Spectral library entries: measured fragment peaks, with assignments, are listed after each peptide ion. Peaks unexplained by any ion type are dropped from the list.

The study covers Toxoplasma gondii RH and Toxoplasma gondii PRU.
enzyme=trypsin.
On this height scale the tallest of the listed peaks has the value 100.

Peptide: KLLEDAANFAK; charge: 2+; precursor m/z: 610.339
120.0812; 9 <immonium F> / 129.1025; 24 <y(1)-H2O> / 130.0866; 7 <y(1)-NH3> /
147.1132; 9 <y(1)> / 201.1246; 5 <y(2)-NH3> / 479.2626; 6 <y(4)> /
621.3318; 28 <y(6)> / 736.3638; 18 <y(7)> / 865.4048; 50 <y(8)> /
978.4878; 100 <y(9)>
Est. probability: 0.99

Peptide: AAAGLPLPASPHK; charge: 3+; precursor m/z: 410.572
110.0721; 3 <immonium H> / 115.0874; 4 <a(2)> / 129.1026; 14 <y(1)-H2O> /
130.0867; 4 <y(1)-NH3> / 147.1133; 8 <y(1)> / 226.1196; 4 <y(4)-NH3²⁺> /
266.1618; 4 <y(2)-H2O> / 271.1410; 4 <b(4)> / 284.1724; 6 <y(2)> /
313.1883; 5 <internal-AAGL> / 318.6767; 13 <y(6)²⁺> / 339.2025; 7 <internal-AGLP> /
356.2297; 10 <a(5)> / 363.2139; 3 <y(3)-H2O> / 381.2250; 18 <y(3)> /
384.2268; 8 <b(5)> / 468.2549; 6 <y(4)> / 490.2399; 7 <internal-PASPH> /
539.2941; 8 <y(5)> / 618.3374; 10 <y(6)-H2O> / 636.3478; 100 <y(6)> /
749.4250; 10 <y(7)> / 846.4830; 26 <y(8)>
Est. probability: 0.99

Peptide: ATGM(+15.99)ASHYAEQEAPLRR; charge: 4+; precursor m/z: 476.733
101.0716; 1 <immonium Q> / 110.0717; 2 <immonium H> / 136.0761; 2 <immonium Y> /
145.0976; 5 <a(2)> / 173.0933; 3 <b(2)> / 175.1184; 5 <y(1)> /
205.0654; 3 <internal-GM(+15.99)> / 212.1043; 2 <b(3)-H2O> / 306.7003; 7 <y(5)²⁺> /
499.7738; 10 <y(8)²⁺> / 509.9249; 9 <y(13)³⁺> / 535.2924; 37 <y(9)²⁺> /
541.3578; 11 <y(4)> / 616.8221; 100 <y(10)²⁺> / 685.3497; 57 <y(11)²⁺> /
764.3913; 50 <y(13)²⁺>
Est. probability: 0.99